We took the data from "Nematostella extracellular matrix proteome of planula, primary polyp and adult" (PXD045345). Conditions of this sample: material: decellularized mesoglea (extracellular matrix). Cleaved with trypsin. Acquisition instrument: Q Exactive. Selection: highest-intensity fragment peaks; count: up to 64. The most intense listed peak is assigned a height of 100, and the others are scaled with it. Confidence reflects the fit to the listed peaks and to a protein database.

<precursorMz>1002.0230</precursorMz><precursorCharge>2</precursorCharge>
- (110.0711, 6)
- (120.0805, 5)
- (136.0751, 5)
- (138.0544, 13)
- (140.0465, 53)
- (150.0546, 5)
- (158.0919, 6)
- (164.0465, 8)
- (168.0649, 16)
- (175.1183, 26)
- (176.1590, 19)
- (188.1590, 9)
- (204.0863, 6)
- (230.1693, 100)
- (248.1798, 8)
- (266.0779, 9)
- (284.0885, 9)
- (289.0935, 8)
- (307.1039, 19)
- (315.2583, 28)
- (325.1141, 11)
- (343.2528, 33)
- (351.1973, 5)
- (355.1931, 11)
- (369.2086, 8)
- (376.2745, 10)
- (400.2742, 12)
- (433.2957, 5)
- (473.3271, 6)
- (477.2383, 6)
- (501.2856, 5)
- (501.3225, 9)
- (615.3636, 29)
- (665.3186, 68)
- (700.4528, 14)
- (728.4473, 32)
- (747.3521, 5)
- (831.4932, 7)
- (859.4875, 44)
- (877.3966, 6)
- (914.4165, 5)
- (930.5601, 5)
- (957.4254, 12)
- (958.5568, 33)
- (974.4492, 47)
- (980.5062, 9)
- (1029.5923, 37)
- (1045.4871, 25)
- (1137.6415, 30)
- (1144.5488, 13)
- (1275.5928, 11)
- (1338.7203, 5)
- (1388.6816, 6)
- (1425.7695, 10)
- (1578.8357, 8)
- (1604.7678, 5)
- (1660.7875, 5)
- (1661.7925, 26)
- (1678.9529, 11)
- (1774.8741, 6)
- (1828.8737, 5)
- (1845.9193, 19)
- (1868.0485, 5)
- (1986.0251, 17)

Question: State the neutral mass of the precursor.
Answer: Neutral mass: 2002.031 Da; formula: (m/z − 1.00728) × 2.

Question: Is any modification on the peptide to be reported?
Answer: Yes; a TMT 6/10/11-plex tag on the N-terminus.

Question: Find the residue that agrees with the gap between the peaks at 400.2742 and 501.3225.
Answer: Spacing 101.0483 -> threonine (T), residue mass 101.0477.

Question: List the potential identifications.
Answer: [+229.1629]-IGTNLMVAPPDSTGSTGR, firm, 99%

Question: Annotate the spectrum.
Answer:
158.0919 → y1-NH3
175.1183 → y1
230.1693 → whole tag
315.2583 → a1
343.2528 → b1
400.2742 → b2
473.3271 → a3
477.2383 → y5
501.3225 → b3
615.3636 → b4
665.3186 → y7
700.4528 → a5
728.4473 → b5
831.4932 → a6
859.4875 → b6
877.3966 → y9
930.5601 → a7
957.4254 → y10-NH3
958.5568 → b7
974.4492 → y10
1029.5923 → b8
1045.4871 → y11
1144.5488 → y12
1275.5928 → y13
1338.7203 → b11
1388.6816 → y14
1660.7875 → y17

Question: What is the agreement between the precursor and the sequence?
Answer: Against the calculated m/z of 1002.0251, the error is -2.1 ppm.

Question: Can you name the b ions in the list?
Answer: b1, b2, b3, b4, b5, b6, b7, b8 and b11.

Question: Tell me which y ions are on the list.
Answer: y1, y5, y7, y9, y10, y11, y12, y13, y14 and y17.